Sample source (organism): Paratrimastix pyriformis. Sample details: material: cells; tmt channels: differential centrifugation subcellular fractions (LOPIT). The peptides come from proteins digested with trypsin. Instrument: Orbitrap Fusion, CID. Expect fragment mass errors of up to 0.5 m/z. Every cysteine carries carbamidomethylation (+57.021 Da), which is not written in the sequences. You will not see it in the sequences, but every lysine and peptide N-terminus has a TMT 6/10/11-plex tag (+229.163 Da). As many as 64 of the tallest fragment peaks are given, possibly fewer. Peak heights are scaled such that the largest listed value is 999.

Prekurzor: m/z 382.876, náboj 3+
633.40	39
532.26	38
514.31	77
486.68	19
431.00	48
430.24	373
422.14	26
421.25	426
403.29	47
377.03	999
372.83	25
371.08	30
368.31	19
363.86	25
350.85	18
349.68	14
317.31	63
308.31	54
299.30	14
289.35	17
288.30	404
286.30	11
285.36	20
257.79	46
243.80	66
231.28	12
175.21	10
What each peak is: y2 +LR 288.30 | y3 +D 403.29 | y4 +E 532.26 | y5 +T 633.40 | y5²⁺ 317.31 | b2 +FH 514.31 | b4²⁺ +TE 372.83 | b5²⁺ +D 430.24 | b4-H2O²⁺ 363.86 | b5-H2O²⁺ 421.25 | prec-H2O³⁺ 377.03
Rank 1: FHTEDLR
Confidence: 99%
Modifications: only the fixed ones | Bonds covered: 4 of 6 | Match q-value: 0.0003 | Protein match: Eukaryotic peptide chain release factor subunit 1 (PAPYR_376, A0ABQ8UVJ1) | Organism: Paratrimastix pyriformis | Neutral mass: 1145.606 Da | Residues whose order the peaks leave open: F1-H2, L6-R7